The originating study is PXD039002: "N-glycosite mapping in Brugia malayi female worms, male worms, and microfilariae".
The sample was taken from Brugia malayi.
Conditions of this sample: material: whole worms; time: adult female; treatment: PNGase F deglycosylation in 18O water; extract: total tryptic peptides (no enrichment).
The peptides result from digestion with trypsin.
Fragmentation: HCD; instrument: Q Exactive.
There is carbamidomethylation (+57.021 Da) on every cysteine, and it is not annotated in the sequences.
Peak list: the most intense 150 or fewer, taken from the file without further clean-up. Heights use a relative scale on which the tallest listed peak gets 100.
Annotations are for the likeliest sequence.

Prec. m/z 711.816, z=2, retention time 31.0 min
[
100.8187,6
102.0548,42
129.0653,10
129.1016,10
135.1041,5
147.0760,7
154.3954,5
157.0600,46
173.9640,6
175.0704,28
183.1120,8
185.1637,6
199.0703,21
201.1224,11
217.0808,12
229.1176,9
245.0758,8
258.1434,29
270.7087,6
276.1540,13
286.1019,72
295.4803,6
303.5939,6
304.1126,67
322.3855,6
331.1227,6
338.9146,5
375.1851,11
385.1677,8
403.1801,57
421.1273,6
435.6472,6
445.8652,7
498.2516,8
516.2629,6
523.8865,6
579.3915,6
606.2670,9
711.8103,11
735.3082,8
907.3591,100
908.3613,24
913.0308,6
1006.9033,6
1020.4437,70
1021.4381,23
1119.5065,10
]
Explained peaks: 102.0548: immonium E, 129.1016: y1-H2O, 147.0760: a2, 157.0600: b2-H2O, 175.0704: b2, 199.0703: internal SE-H2O, 201.1224: internal EV-CO, 217.0808: internal SE, 229.1176: internal EV, 245.0758: internal DE, 258.1434: y2-H2O, 276.1540: y2, 286.1019: b3-H2O, 304.1126: b3, 331.1227: internal TND, 375.1851: a4, 385.1677: b4-H2O, 403.1801: b4, 498.2516: b5-H2O, 516.2629: b5, 606.2670: y5, 711.8103: parent 2+, 735.3082: y6, 907.3591: y8, 908.3613: y8 isotope, 1020.4437: y9, 1021.4381: y9 isotope, 1119.5065: y10
Best match: SSEVIGDETNDEK, probability 0.99
Modifications: none; Molecular formula: C56H91N15O28; Theoretical neutral mass: 1421.6158 Da; Matched intensity: 86%; Cleavages seen: 7 of 12; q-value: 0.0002; Protein: serine--tRNA ligase (bma-sars-1, A0A0K0J7L3); Location: 254-266; Protein's organism: Brugia malayi; Measured neutral mass: 1421.617 Da; Order taken from the database: G6-D7, T9-D11, E12-K13